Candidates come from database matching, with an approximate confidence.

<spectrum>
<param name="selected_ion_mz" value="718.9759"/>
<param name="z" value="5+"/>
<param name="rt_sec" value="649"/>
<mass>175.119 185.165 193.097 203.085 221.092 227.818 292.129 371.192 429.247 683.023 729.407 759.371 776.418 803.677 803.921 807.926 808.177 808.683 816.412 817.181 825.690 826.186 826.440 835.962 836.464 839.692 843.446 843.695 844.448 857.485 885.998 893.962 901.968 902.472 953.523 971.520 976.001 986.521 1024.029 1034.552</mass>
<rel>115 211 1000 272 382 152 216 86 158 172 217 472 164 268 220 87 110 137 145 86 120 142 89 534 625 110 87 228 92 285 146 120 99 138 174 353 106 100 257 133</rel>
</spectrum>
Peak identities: 175.119 y1; 193.097 a2; 221.092 b2; 292.129 b3; 429.247 y8^2; 683.023 y19^3; 729.407 y14^2; 857.485 y8; 901.968 y17^2; 902.472 y17^2 iso1; 1024.029 y19^2
Assignment: GYAAQNEGELKVVGKPFSEEPYGIGLPKGDTALR (0.60); something unlisted (0.40)
Measured neutral mass: 3589.843 Da

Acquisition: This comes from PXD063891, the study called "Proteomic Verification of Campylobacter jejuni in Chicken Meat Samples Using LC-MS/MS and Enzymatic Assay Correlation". Sample conditions: material: bacterial colonies isolated from retail chicken meat; medium: selective agar, microaerobic, 37 °C; extract: whole-cell lysate, in-gel trypsin digest. The digest was prepared with trypsin. Recorded on Orbitrap Exploris 240.